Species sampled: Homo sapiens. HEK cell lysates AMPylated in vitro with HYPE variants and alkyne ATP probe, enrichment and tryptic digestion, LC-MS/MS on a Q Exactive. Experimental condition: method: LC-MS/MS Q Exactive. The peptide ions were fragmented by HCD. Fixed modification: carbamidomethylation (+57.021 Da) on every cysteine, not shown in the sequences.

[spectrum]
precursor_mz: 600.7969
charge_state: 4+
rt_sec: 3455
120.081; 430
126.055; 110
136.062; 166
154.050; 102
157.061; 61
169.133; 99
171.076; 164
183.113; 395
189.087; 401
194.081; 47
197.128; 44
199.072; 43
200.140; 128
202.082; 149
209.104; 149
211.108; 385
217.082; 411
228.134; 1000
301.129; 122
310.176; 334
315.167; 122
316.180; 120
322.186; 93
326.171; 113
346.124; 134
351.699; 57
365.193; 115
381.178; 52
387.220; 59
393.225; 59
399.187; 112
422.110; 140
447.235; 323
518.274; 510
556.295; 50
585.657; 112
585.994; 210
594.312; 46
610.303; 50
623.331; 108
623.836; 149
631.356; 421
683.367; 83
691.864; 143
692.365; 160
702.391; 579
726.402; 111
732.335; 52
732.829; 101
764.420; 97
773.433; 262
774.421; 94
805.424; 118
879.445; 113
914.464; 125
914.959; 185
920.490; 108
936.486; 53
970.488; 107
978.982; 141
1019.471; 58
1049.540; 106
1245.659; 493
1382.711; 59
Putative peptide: LNSEEAM[+15.9949]NLHPVEFAALAHYK
Est. probability: 99%
Elemental formula: C107H162N28O33S; Calculated mass: 2399.1580 Da; Share of listed intensity explained: 78%; Backbone bonds with an ion: 15 of 20; Protein match: Protein adenylyltransferase FICD (FICD, Q9BVA6); Location: 338-358; Neutral mass: 2399.158 Da
Annotation: 310.18 is y2, 447.24 is y3, 518.27 is y4, 631.36 is y5, 316.18 is y5^2+, 702.39 is y6, 351.70 is y6^2+, 773.43 is y7, 387.22 is y7^2+, 920.49 is y8, 1049.54 is y9, 1245.66 is y11, 623.33 is y11^2+, 1382.71 is y12, 691.86 is y12^2+, 805.42 is y14^2+, 914.46 is y16^2+, 978.98 is y17^2+, 228.13 is b2, 315.17 is b3, 970.49 is y17-17^2+, 211.11 is b2-17, 732.34 is b13-17^2+, 200.14 is a2, 169.13 is internal PV-28, 189.09 is internal SE-28, 197.13 is internal PV, 199.07 is internal SE-18, 202.08 is internal NS, 209.10 is internal AH, 217.08 is internal SE, 301.13 is internal HY, 322.19 is internal LAH, 326.17 is internal PVE, 346.12 is internal SEE, 365.19 is internal NLH, 393.23 is internal ALAH, 120.08 is imm. F, 623.84 is y11^2+ isotope, 692.37 is y12^2+ isotope, 914.96 is y16^2+ isotope